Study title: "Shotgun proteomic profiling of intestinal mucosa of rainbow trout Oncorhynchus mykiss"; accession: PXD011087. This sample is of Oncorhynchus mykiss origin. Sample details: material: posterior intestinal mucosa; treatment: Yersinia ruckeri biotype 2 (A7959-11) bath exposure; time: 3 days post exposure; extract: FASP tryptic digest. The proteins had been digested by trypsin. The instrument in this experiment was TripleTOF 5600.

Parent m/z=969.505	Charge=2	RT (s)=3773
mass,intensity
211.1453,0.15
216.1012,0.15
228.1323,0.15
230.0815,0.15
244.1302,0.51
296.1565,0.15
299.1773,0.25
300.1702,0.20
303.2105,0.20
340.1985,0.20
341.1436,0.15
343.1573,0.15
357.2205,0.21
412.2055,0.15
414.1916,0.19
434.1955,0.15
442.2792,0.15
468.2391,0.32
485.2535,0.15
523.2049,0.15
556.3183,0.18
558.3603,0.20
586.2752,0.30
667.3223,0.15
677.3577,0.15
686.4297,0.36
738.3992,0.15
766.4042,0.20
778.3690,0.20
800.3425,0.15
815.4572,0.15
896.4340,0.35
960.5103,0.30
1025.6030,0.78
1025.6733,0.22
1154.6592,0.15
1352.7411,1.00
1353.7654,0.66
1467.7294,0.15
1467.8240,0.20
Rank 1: TAALNDPTEPLEGAVQAIK
Estimated confidence: 0.90
Competing matches: none close
Modified residues: none | Elemental formula: C84H140N22O30 | Share of listed intensity explained: 39% | Measured neutral mass: 1936.995 Da | Order not fixed by the main ion series: T1-A3, L4-D6, P7-T8, P10-L11, G13-A14, V15-K19
Fragment assignments: 228.1323 is int(GAV) | 244.1302 is b3 | 558.3603 is y5 | 586.2752 is b6 | 686.4297 is y7 | 815.4572 is y8 | 960.5103 is parent-H2O++ | 1025.6030 is y10 | 1154.6592 is y11 | 1352.7411 is y13